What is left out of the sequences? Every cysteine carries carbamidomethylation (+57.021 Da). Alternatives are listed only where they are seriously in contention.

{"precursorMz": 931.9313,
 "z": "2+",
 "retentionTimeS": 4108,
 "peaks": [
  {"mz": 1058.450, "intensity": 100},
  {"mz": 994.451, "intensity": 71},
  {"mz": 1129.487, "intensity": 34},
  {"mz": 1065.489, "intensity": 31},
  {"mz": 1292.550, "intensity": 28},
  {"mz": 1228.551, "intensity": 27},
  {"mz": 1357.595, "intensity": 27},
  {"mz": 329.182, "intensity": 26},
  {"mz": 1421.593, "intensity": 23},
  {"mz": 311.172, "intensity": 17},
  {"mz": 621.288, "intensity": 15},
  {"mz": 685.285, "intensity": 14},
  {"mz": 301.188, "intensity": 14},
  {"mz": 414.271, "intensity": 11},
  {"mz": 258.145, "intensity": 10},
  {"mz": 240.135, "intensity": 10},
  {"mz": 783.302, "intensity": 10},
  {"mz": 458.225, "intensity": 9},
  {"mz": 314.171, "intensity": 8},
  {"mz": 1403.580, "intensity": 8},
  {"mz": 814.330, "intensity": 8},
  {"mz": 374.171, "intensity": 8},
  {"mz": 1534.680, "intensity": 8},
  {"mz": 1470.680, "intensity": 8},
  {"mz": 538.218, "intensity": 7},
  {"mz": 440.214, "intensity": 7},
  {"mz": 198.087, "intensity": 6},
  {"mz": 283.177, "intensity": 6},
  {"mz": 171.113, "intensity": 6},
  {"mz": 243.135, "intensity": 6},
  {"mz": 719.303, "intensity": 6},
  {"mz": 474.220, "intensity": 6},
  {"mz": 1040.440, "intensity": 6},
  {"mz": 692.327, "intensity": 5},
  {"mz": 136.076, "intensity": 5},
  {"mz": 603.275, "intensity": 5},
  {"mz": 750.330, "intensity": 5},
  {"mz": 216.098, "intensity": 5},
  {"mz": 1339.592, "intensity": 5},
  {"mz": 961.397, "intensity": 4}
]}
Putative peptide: IGSAIEYAPFEFM(ox)DEK
Conf.: very strong, 99%
Alternatives: -
PTMs: oxidation on M13 | Error: +1.9 ppm | Matched intensity: 91% | Backbone bonds with an ion: 11 of 15 | Order not shown by the fragments: I1-G2, M13-K16
Fragment assignments:
| m/z | ion |
|---|---|
| 136.076 | immonium Y |
| 171.113 | b2 |
| 198.087 | internal GSA-H2O |
| 216.098 | internal GSA |
| 240.135 | b3-H2O |
| 243.135 | internal IE |
| 258.145 | b3 |
| 301.188 | a4 |
| 311.172 | b4-H2O |
| 314.171 | internal AIE |
| 329.182 | b4 |
| 374.171 | internal PFE |
| 474.220 | y4-CH4SO |
| 538.218 | y4 |
| 621.288 | y5-CH4SO |
| 685.285 | y5 |
| 750.330 | y6-CH4SO |
| 783.302 | internal PFEFM(ox)D |
| 814.330 | y6 |
| 961.397 | y7 |
| 994.451 | y8-CH4SO |
| 1040.440 | y8-H2O |
| 1058.450 | y8 |
| 1065.489 | y9-CH4SO |
| 1129.487 | y9 |
| 1228.551 | y10-CH4SO |
| 1292.550 | y10 |
| 1357.595 | y11-CH4SO |
| 1403.580 | y11-H2O |
| 1421.593 | y11 |
| 1470.680 | y12-CH4SO |
| 1534.680 | y12 |

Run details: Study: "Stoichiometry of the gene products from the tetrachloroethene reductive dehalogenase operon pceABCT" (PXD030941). Peptides were produced with trypsin as the protease. The experiment used Orbitrap Exploris 480 as its mass spectrometer.